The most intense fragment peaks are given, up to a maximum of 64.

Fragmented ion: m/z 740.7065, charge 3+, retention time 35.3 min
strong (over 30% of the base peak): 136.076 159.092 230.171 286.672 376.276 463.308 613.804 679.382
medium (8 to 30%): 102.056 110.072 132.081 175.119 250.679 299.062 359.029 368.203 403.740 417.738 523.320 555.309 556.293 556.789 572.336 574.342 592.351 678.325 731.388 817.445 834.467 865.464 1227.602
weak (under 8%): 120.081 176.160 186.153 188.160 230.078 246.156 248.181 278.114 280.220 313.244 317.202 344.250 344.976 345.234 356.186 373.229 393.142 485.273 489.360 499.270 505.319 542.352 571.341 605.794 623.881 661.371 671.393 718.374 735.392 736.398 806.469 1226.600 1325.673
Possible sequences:
- (tmt)-RADYVYNDEWSESK(tmt)	confident
Elemental formula: C93[13C]8H148N22[15N]2O32; Theoretical neutral mass: 2219.0901 Da; Error: +3.4 ppm; Bonds covered: 11 of 13; Protein: Isoform 3 of Titin (Ttn, A2ASS6-3); Residues the ladder does not order: R1-D3
Annotated peaks:
* 102.056 = immonium E
* 136.076 = immonium Y
* 159.092 = immonium W
* 230.078 = ND internal
* 230.171 = cleaved tag
* 278.114 = YN internal
* 286.672 = b3 2+
* 368.203 = b4 2+
* 376.276 = y1
* 393.142 = YND internal
* 417.738 = b5 2+
* 463.308 = y2
* 499.270 = b6 2+
* 555.309 = b3-NH3
* 556.293 = b7 2+
* 572.336 = b3
* 574.342 = y3-H2O
* 592.351 = y3
* 613.804 = b8 2+
* 661.371 = y4-H2O
* 678.325 = b9 2+
* 679.382 = y4
* 718.374 = b4-NH3
* 806.469 = a5
* 817.445 = b5-NH3
* 834.467 = b5
* 865.464 = y5
* 1226.600 = b8
* 1227.602 = b8 13C

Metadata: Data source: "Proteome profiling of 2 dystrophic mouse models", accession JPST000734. Species: Mus musculus. The digesting enzyme was trypsin. Recorded with HCD fragmentation (instrument: Q Exactive).